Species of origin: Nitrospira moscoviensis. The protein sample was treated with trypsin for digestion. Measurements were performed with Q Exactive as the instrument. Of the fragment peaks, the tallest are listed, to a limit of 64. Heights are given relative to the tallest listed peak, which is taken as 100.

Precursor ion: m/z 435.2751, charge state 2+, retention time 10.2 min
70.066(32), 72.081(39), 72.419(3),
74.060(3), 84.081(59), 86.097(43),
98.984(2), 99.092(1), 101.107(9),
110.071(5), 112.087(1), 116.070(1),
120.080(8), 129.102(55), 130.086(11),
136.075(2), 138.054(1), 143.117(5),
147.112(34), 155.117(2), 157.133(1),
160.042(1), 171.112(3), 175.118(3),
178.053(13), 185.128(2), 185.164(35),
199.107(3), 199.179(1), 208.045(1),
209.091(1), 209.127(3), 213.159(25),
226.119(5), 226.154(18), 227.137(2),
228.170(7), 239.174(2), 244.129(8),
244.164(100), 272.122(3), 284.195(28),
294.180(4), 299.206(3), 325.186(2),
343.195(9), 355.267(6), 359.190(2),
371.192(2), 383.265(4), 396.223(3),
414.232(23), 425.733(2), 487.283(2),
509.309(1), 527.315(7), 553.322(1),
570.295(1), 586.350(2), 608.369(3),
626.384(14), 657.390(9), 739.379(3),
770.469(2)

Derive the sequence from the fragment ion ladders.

From precursor m/z 435.2751 and charge 2+, the neutral mass comes to 868.536 Da.

The y series goes from the C-terminus, and its starting value is water plus a proton (19.018):
y1 147.112: +128.094 = K
y2 244.164: +97.052 = P
y3 359.190: +115.026 = D
y4 487.283: +128.093 = K
y5 586.350: +99.067 = V
y6 657.390: +71.040 = A
y7 770.469: +113.079 = L/I
Remaining mass between the last y ion and MH+: 99.07 = V

b ladder (N-terminus first), start = proton (1.007):
b2 213.159: +212.152 = a gap that fits L/I + V (order open)
b3 284.195: +71.036 = A
b4 383.265: +99.070 = V
b6 626.384: +243.119 = a gap that fits D + K, or G + W, or R + S (order open)
MH+ less water exceeds the last b ion by 225.15, corresponding to a gap that fits K + P (order open)

Answer: the peptide is VLAVKDPK, with calculated mass 868.538 Da. The ladders do not distinguish L from I.

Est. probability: 0.99
Peak labels:
147.112 → y1
244.164 → y2
359.190 → y3
487.283 → y4
586.350 → y5
657.390 → y6
770.469 → y7
213.159 → b2
284.195 → b3
383.265 → b4
626.384 → b6
129.102 → y1-H2O
130.086 → y1-NH3
226.154 → y2-H2O
227.137 → y2-NH3
608.369 → b6-H2O
185.164 → a2
355.267 → a4
143.117 → internal AV-CO
157.133 → internal LA-CO
171.112 → internal AV
185.128 → internal LA
228.170 → internal VK
244.129 → internal KD
299.206 → internal AVK
343.195 → internal VKD
414.232 → internal AVKD
70.066 → immonium P
72.081 → immonium V
84.081 → immonium K-NH3
86.097 → immonium L/I
101.107 → immonium K